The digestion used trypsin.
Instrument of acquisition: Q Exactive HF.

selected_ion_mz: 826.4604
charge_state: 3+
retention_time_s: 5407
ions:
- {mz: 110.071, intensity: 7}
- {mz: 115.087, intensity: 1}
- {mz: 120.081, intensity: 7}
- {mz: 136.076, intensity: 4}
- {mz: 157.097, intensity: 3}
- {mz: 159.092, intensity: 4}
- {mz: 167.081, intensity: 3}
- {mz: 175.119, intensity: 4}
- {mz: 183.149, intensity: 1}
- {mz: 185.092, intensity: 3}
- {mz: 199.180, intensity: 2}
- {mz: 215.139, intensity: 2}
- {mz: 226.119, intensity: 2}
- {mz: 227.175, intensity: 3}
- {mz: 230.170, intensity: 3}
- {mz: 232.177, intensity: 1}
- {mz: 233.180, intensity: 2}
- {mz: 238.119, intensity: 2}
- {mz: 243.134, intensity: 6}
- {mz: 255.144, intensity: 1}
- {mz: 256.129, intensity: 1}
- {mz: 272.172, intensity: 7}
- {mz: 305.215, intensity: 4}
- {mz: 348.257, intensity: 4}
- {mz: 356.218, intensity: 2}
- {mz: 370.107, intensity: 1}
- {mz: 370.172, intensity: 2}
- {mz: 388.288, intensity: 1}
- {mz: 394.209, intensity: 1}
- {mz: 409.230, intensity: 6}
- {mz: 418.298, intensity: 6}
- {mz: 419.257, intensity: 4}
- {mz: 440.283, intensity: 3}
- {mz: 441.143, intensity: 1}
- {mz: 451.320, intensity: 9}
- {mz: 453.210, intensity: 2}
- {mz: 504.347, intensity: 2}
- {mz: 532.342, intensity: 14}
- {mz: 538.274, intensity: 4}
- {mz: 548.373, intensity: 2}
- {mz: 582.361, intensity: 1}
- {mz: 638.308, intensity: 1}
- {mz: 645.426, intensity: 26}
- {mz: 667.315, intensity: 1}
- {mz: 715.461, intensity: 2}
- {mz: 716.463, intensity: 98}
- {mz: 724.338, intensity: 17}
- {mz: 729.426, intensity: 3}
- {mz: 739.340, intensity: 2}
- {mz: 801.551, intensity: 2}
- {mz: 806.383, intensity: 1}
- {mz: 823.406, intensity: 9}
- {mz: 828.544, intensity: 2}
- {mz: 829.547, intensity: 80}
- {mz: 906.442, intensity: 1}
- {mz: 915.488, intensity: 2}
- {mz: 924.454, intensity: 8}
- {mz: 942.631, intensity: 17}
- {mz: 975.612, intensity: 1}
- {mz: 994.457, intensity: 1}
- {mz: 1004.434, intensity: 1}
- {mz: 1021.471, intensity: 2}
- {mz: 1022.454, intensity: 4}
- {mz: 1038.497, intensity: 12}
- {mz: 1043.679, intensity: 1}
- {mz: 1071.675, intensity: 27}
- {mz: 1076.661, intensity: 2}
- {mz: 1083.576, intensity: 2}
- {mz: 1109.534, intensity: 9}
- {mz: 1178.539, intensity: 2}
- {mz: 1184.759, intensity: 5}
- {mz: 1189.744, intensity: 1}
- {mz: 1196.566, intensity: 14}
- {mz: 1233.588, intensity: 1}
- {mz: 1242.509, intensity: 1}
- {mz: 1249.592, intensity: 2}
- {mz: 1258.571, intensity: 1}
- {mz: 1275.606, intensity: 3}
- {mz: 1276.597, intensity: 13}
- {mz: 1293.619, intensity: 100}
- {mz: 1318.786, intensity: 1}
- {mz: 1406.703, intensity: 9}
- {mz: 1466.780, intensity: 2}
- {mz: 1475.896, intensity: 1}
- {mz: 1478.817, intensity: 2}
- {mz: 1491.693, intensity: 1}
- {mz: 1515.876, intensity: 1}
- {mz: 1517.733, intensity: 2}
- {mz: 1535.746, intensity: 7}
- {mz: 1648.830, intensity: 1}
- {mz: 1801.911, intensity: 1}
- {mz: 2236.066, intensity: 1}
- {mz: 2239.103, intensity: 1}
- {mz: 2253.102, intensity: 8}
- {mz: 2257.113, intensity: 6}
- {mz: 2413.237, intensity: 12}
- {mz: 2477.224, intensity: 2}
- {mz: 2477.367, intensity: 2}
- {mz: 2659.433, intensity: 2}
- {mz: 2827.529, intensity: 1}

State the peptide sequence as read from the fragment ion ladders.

Precursor (3+) at m/z 826.4604: neutral mass 2476.359 Da.

y-ion series, C-terminus onward, starting at 19.018 (water plus a proton):
y1 175.119: +156.101 = R
y2 272.172: +97.053 = P
y3 409.230: +137.058 = H
y4 538.274: +129.044 = E
y5 667.315: +129.041 = E
y6 724.338: +57.023 = G
y7 823.406: +99.068 = V
y8 924.454: +101.048 = T
y9 1038.497: +114.043 = N
y10 1109.534: +71.037 = A
y11 1196.566: +87.032 = S
y12 1293.619: +97.053 = P
y13 1406.703: +113.084 = L/I
y14 1535.746: +129.043 = E
y15 1648.830: +113.084 = L/I
Last y -> MH+ (whole peptide): 828.54 = an unassigned stretch

For the b series, read from the N-terminus and start from a proton (1.007):
b1 419.257: +418.250 = N with the terminal +304.21
b2 532.342: +113.085 = L/I
b3 645.426: +113.084 = L/I
b4 716.463: +71.037 = A
b5 829.547: +113.084 = L/I
b6 942.631: +113.084 = L/I
b7 1071.675: +129.044 = E
b8 1184.759: +113.084 = L/I

[TMTpro]-NILALIELPSANTVGEEHPR matches; calculated mass 2476.361 Da. The ladders do not distinguish L from I.

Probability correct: 99%
Peak labels: y(1) (175.119) | y(2) (272.172) | y(3) (409.230) | y(4) (538.274) | y(5) (667.315) | y(6) (724.338) | y(7) (823.406) | y(8) (924.454) | y(9) (1038.497) | y(10) (1109.534) | y(11) (1196.566) | y(12) (1293.619) | y(13) (1406.703) | y(14) (1535.746) | y(15) (1648.830) | b(1) (419.257) | b(2) (532.342) | b(3) (645.426) | b(4) (716.463) | b(5) (829.547) | b(6) (942.631) | b(7) (1071.675) | b(8) (1184.759) | y(2)-NH3 (255.144) | y(7)-NH3 (806.383) | y(8)-H2O (906.442) | y(9)-NH3 (1021.471) | y(12)-H2O (1275.606) | y(12)-NH3 (1276.597) | y(12)-H2O^2 (638.308) | y(14)-H2O (1517.733) | a(2) (504.347) | a(5) (801.551) | a(7) (1043.679) | parent (2477.367) | int. VG (157.097) | int. PS-H2O (167.081) | int. PS (185.092) | int. IL-CO (199.180) | int. IE-CO (215.139) | int. IL (227.175) | int. PSA-H2O (238.119) | int. IE (243.134) | int. PSA (256.129) | int. LIE (356.218) | int. PSAN (370.172) | Imm-H (110.071) | tag ion (305.215)